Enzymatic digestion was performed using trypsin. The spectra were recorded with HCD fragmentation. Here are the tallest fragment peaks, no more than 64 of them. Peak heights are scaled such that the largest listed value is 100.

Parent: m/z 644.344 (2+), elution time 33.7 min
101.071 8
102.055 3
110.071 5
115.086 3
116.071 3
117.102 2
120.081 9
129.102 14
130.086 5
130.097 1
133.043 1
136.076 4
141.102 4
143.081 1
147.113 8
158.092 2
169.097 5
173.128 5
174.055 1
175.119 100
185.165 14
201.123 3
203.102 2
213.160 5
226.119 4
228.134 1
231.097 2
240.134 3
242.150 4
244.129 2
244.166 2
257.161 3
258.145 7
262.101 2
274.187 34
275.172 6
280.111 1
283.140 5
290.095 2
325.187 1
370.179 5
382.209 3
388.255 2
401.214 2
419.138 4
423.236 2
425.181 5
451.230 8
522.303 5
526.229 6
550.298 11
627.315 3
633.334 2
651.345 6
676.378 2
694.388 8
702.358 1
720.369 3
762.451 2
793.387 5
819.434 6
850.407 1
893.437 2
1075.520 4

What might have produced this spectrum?
  VLPAGGPAVTC[Trioxidation]VR	fairly confident, 90%

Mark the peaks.
175.12 y1
274.19 y2
425.18 y3
526.23 y4
793.39 y7
850.41 y8
1075.52 y11
213.16 b2
762.45 b9
158.09 y1-NH3
257.16 y2-NH3
185.17 a2
141.10 internal PA-CO
169.10 internal PA
173.13 internal VT-CO
201.12 internal VT
226.12 internal PAG
283.14 internal PAGG
325.19 internal GPAV
451.23 internal PAGGPA